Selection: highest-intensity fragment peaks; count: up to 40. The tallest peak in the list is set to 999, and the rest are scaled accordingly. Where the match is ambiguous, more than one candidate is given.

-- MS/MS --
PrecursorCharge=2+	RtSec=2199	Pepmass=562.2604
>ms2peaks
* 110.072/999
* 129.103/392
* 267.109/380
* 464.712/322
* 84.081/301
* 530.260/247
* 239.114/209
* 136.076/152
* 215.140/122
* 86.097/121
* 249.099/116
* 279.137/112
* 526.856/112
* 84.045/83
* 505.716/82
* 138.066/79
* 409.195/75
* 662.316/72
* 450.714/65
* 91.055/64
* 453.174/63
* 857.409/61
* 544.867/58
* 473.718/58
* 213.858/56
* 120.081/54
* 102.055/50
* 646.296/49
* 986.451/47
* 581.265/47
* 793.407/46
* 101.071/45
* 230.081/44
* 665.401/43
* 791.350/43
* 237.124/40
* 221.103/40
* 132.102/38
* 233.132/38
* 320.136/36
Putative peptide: HEADKTYM[Oxidation]L (confident, 99%)
Modifications: oxidation on M8 | Formula: C48H74N12O17S | Calculated mass: 1122.5016 Da | Mass error: +4.2 ppm | Intensity explained: 64% | Bonds covered: 6 of 8 | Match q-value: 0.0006 | Neutral mass: 1122.506 Da
Explained peaks:
84.045,Imm-E-H2O
84.081,Imm-K-NH3
86.097,Imm-L/I
102.055,Imm-E
110.072,Imm-H
132.102,y1
136.076,Imm-Y
215.140,y2-CH4SO
239.114,a2
249.099,b2-H2O
267.109,b2
279.137,y2
320.136,b3-H2O
453.174,b4
530.260,prec-CH4SO²⁺
581.265,b5
793.407,y7-CH4SO
857.409,y7
986.451,y8

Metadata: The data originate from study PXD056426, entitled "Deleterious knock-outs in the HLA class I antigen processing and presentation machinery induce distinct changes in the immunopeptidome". Sample origin: Homo sapiens. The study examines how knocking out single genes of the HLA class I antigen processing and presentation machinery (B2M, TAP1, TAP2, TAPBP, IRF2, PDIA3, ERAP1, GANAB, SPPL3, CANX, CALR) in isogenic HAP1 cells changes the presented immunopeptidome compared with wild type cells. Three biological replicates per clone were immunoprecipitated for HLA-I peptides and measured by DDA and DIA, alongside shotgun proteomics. Conditions of this sample: strain: HAP1; material: cultured cells; extract: HLA class I immunopeptides (W6/32 immunoprecipitation). Keep in mind that nobody digested this sample with a protease before measuring it. Instrument used: Q Exactive HF. Fragmentation used: HCD.